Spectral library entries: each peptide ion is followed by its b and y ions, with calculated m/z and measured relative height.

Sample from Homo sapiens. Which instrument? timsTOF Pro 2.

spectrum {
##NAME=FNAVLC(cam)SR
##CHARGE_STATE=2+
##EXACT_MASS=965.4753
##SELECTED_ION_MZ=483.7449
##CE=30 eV
mz        Height    Ion
262.119   25        b(2)
333.156   24        b(3)
422.182   27        y(3)
432.224   27        b(4)
535.266   58        y(4)
634.334   4         y(5)
705.339   58        b(6)
705.371   100       y(6)
819.414   100       y(7)
}

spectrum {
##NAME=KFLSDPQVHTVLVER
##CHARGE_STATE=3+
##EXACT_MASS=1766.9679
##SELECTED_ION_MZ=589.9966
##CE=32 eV
mz        Height    Ion
304.162   15        y(2)
389.255   16        b(3)
403.230   14        y(3)
427.248   22        y(7)++
516.314   20        y(4)
526.780   22        b(9)++
540.812   17        y(9)++
577.304   20        b(10)++
589.338   100       y(10)++
591.314   47        b(5)
615.382   27        y(5)
626.838   2         b(11)++
646.852   19        y(11)++
683.380   22        b(12)++
690.367   41        y(12)++
716.430   35        y(6)
746.910   36        y(13)++
816.425   15        b(7)
820.444   32        y(14)++
853.489   14        y(7)
915.493   20        b(8)
952.557   22        y(8)
1080.616  10        y(9)
1177.669  14        y(10)
1379.728  11        y(12)
}

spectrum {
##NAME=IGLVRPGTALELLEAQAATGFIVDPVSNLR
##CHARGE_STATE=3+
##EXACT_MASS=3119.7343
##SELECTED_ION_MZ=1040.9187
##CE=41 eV
mz        Height    Ion
288.203   56        y(2)
402.246   37        y(3)
433.266   34        b(9)++
489.278   35        y(4)
539.366   24        b(5)
580.327   21        y(10)++
610.872   23        b(12)++
659.362   30        y(12)++
667.414   21        b(13)++
685.399   39        y(6)
730.399   35        y(14)++
731.935   30        b(14)++
767.454   20        b(15)++
794.428   23        y(15)++
800.426   100       y(7)
831.483   42        b(16)++
865.525   16        b(9)
867.001   27        b(17)++
899.495   55        y(8)
902.520   26        b(18)++
953.044   25        b(19)++
978.609   20        b(10)
981.555   29        b(20)++
1012.579  29        y(9)
1055.089  9         b(21)++
1072.073  21        y(20)++
1107.652  22        b(11)
1111.631  32        b(22)++
1159.647  27        y(10)
1161.165  23        b(23)++
1216.668  28        y(11)
1218.678  40        b(24)++
1316.739  41        b(26)++
1317.716  20        y(12)
1333.820  26        b(13)
1388.753  20        y(13)
1459.790  16        y(14)
1473.819  27        b(29)++
1533.900  26        b(15)
1658.886  3         y(16)
}

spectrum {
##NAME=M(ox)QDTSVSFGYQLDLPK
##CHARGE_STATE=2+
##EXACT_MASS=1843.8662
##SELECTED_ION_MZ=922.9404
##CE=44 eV
mz        Height    Ion
244.166   56        y(2)
276.101   37        b(2)
357.250   33        y(3)
391.128   46        b(3)
472.277   19        y(4)
492.176   53        b(4)
579.208   29        b(5)
585.361   50        y(5)
678.276   59        b(6)
713.419   100       y(6)
765.308   77        b(7)
876.483   35        y(7)
912.377   36        b(8)
933.504   23        y(8)
1080.572  32        y(9)
1132.462  15        b(10)
1167.604  42        y(10)
1260.520  20        b(11)
1266.673  24        y(11)
1353.705  10        y(12)
1373.604  12        b(12)
1454.753  24        y(13)
1488.631  21        b(13)
1569.780  5         y(14)
}

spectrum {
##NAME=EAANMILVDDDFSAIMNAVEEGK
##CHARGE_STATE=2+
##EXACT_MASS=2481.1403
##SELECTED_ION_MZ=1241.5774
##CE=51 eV
mz        Height    Ion
333.177   100       y(3)
462.219   62        y(4)
517.208   48        b(5)
630.292   38        b(6)
743.376   51        b(7)
746.368   9         y(7)
842.444   50        b(8)
877.408   49        y(8)
990.492   67        y(9)
1061.530  23        y(10)
1295.630  55        y(12)
1410.657  42        y(13)
1640.711  20        y(15)
}

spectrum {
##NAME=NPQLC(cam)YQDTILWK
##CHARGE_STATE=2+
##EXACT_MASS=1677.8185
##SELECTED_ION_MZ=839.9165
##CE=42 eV
mz        Height    Ion
333.192   100       y(2)
340.162   22        b(3)
446.276   33        y(3)
453.246   51        b(4)
559.360   30        y(4)
613.276   39        b(5)
660.408   64        y(5)
775.435   30        y(6)
776.340   4         b(6)
903.493   30        y(7)
904.398   32        b(7)
1019.425  24        b(8)
1066.557  40        y(8)
1120.473  22        b(9)
1226.587  34        y(9)
1233.557  40        b(10)
1339.672  21        y(10)
1346.641  10        b(11)
1467.730  21        y(11)
}

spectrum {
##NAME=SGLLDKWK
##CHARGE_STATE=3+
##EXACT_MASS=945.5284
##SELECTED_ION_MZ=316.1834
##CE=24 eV
mz        Height    Ion
333.192   62        y(2)
345.203   95        y(5)++
461.287   52        y(3)
576.314   77        y(4)
689.398   100       y(5)
802.482   27        y(6)
}

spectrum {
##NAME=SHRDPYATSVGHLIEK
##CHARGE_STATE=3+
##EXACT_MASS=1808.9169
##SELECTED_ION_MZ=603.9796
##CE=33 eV
mz        Height    Ion
248.617   70        b(4)++
276.155   16        y(2)
348.706   80        y(6)++
378.675   100       b(6)++
381.199   63        b(3)
389.239   54        y(3)
414.193   58        b(7)++
441.756   40        y(8)++
464.717   73        b(8)++
492.280   74        y(9)++
496.226   35        b(4)
502.324   69        y(4)
508.233   60        b(9)++
593.279   63        b(5)
639.382   47        y(5)
654.808   79        b(12)++
696.404   37        y(6)
711.350   56        b(13)++
756.342   72        b(6)
767.892   65        b(14)++
793.420   53        y(14)++
795.472   47        y(7)
827.379   35        b(7)
832.413   7         b(15)++
882.504   37        y(8)
928.427   41        b(8)
983.552   50        y(9)
1015.459  46        b(9)
1054.589  25        y(10)
1171.549  45        b(11)
}

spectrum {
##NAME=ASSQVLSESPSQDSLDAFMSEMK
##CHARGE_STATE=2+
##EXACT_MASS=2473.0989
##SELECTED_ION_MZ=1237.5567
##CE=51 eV
mz        Height    Ion
374.167   55        b(4)
473.235   100       b(5)
494.228   88        y(4)
586.320   46        b(6)
625.268   83        y(5)
673.352   68        b(7)
772.337   83        y(6)
802.394   35        b(8)
843.374   63        y(7)
889.426   63        b(9)
958.401   80        y(8)
1071.485  81        y(9)
1158.517  61        y(10)
1273.544  50        y(11)
1488.635  52        y(13)
1585.687  20        y(14)
}

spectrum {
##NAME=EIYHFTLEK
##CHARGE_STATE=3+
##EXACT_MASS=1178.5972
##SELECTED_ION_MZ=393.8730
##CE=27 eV
mz        Height    Ion
243.134   37        b(2)
276.155   47        y(2)
387.711   100       y(6)++
389.239   20        y(3)
469.243   38        y(7)++
490.287   29        y(4)
543.256   25        b(4)
637.356   86        y(5)
690.325   11        b(5)
774.414   28        y(6)
791.372   22        b(6)
937.478   24        y(7)
}

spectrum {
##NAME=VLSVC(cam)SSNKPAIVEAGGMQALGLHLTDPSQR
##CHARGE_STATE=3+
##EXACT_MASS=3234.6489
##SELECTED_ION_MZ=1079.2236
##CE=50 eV
mz        Height    Ion
390.210   86        y(3)
487.262   76        y(4)
488.250   40        b(9)++
559.291   59        b(5)
562.296   96        y(10)++
602.289   46        y(5)
628.837   8         b(12)++
646.323   77        b(6)
678.371   8         b(13)++
703.337   59        y(6)
733.355   59        b(7)
778.411   89        b(15)++
806.922   77        b(16)++
816.421   53        y(7)
835.433   85        b(17)++
840.928   79        y(16)++
953.480   45        y(8)
975.493   73        b(9)
1000.501  79        b(20)++
1057.043  19        b(21)++
1082.563  53        y(21)++
1123.585  57        y(10)
1131.089  100       y(22)++
1195.136  70        y(23)++
1236.670  48        y(11)
1267.167  48        b(25)++
1295.674  39        y(25)++
1375.204  64        b(27)++
1419.205  33        y(27)++
}